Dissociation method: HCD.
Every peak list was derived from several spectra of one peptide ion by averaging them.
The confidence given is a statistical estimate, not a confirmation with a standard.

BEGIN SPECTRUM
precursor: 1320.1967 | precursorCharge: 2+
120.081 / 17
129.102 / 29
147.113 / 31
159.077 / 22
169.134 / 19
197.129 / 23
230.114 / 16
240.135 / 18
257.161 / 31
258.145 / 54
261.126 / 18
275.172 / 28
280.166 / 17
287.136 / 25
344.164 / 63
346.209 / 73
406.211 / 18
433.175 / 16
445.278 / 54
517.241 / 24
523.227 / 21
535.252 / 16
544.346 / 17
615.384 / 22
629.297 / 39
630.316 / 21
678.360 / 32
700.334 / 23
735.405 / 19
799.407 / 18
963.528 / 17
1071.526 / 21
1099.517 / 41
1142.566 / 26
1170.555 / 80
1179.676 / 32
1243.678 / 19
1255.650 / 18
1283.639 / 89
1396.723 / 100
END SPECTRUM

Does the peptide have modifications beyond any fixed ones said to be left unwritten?
Yes, the peptide is modified: oxidation on M18.

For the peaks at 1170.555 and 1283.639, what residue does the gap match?
The gap amounts to 113.084; the matching residue is leucine or isoleucine (L/I) at residue mass 113.084.

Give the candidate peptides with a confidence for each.
  SAAGFTLAGADHAIIPVM(ox)LGDAVVAQK (very strong)

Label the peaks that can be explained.
  147.113 y1
  275.172 y2
  346.209 y3
  445.278 y4
  544.346 y5
  615.384 y6
  1243.678 y12
  159.077 b2
  230.114 b3
  287.136 b4
  535.252 b6
  1099.517 b12
  1170.555 b13
  1283.639 b14
  1396.723 b15
  129.102 y1-H2O
  257.161 y2-H2O
  258.145 y2-NH3
  1179.676 y12-CH4SO
  517.241 b6-H2O
  1071.526 a12
  1142.566 a13
  1255.650 a14
  169.134 internal PV-CO
  197.129 internal PV
  261.126 internal M(ox)L
  344.164 internal PVM(ox)
  433.175 internal M(ox)LGD
  629.297 internal PVM(ox)LGD
  120.081 immonium F

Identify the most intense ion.
Peak at m/z 1396.723, assigned b15: the first 15 residues (SAAGFTLAGADHAII), charge 1+.

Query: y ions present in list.
y1, y2, y3, y4, y5, y6 and y12.

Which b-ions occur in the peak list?
b2, b3, b4, b6, b12, b13, b14 and b15.